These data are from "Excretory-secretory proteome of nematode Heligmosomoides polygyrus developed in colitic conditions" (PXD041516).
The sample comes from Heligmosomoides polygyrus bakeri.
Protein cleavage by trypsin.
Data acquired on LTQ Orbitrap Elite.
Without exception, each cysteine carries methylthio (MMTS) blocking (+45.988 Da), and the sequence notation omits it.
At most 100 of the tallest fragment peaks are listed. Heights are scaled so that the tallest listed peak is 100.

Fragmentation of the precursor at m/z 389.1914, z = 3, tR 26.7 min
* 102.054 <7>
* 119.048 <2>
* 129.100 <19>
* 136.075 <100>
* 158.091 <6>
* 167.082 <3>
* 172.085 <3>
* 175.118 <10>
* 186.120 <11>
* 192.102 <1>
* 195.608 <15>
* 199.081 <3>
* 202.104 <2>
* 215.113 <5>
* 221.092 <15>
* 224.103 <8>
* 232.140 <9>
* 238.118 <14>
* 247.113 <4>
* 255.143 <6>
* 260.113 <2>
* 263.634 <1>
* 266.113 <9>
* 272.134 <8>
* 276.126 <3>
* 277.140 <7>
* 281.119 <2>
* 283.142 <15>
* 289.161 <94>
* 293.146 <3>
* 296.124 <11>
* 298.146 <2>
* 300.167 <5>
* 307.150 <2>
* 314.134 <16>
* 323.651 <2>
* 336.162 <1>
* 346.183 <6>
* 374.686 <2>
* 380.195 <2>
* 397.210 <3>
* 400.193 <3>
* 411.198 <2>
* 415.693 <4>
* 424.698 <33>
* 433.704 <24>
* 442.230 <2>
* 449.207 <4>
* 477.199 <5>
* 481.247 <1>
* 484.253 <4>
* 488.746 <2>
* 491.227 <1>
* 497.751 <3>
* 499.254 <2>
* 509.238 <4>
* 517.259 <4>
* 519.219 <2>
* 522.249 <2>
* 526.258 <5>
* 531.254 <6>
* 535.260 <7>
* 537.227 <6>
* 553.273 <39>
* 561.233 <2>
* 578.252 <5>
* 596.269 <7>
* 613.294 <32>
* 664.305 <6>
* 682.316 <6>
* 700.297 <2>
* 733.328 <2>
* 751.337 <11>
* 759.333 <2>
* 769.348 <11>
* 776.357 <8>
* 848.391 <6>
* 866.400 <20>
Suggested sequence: NGKPSEYTGGR
Posterior probability: 99%
Modifications: none
Formula: C48H76N16O18
Theoretical neutral mass: 1164.5523 Da
Share of listed intensity explained: 76%
Bond coverage: 10 of 10
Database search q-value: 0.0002
Protein match: protein disulfide-isomerase (HPBE_LOCUS6202, A0A183FHF8)
Location: 106-116
Organism: Heligmosomoides polygyrus
Residues whose order the peaks leave open: none
Peak annotations:
m/z 175.118: y1
m/z 232.140: y2
m/z 289.161: y3
m/z 195.608: y4 2+
m/z 553.273: y5
m/z 277.140: y5 2+
m/z 682.316: y6
m/z 769.348: y7
m/z 866.400: y8
m/z 433.704: y8 2+
m/z 497.751: y9 2+
m/z 526.258: y10 2+
m/z 300.167: b3
m/z 484.253: b5
m/z 613.294: b6
m/z 307.150: b6 2+
m/z 776.357: b7
m/z 158.091: y1-NH3
m/z 215.113: y2-NH3
m/z 272.134: y3-NH3
m/z 535.260: y5-H2O
m/z 664.305: y6-H2O
m/z 751.337: y7-H2O
m/z 848.391: y8-H2O
m/z 424.698: y8-H2O 2+
m/z 488.746: y9-H2O 2+
m/z 517.259: y10-H2O 2+
m/z 283.142: b3-NH3
m/z 380.195: b4-NH3
m/z 596.269: b6-NH3
m/z 298.146: b6-H2O 2+
m/z 759.333: b7-NH3
m/z 296.124: int PSE-H2O
m/z 314.134: int PSE
m/z 442.230: int KPSE
m/z 477.199: int PSEY
m/z 102.054: imm(E)
m/z 136.075: imm(Y)